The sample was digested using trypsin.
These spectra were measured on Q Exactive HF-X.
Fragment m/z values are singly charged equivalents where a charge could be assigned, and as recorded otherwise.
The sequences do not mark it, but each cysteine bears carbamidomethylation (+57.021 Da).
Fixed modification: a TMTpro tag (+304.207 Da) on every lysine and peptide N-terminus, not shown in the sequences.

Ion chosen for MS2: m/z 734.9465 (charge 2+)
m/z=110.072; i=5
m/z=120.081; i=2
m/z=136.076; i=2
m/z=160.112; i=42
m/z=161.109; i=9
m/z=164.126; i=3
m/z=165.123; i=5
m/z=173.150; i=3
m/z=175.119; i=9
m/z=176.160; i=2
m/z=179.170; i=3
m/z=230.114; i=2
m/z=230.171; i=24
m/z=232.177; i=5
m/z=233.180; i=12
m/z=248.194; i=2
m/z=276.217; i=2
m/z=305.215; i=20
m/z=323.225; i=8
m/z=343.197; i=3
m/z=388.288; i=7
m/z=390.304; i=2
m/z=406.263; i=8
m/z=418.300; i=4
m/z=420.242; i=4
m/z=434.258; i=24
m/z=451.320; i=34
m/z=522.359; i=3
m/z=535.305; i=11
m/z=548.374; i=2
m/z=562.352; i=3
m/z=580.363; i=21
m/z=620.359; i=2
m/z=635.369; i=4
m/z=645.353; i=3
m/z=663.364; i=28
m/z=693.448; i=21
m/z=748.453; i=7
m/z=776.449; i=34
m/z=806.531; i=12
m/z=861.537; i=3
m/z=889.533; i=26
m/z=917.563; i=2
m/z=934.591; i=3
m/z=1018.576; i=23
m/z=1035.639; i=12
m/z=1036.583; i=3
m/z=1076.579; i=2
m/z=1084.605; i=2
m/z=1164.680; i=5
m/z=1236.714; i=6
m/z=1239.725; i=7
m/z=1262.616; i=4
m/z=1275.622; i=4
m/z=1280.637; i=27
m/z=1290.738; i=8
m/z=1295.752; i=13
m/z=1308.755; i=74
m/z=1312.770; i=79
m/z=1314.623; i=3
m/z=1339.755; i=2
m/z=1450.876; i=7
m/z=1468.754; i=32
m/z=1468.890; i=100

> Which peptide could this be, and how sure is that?
ETQLLEK (prob. 0.99)

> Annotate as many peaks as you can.
305.22 cleaved tag
343.20 internal TQL
406.26 a1
434.26 b1
451.32 y1
535.31 b2
562.35 y2-H2O
580.36 y2
635.37 a3
645.35 b3-H2O
663.36 b3
693.45 y3
748.45 a4
776.45 b4
806.53 y4
861.54 a5
889.53 b5
917.56 y5-NH3
934.59 y5
1018.58 b6
1035.64 y6
1468.89 precursor

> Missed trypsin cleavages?
No site was missed.

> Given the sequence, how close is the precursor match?
The deviation from the calculated m/z of 734.9470 is -0.6 ppm.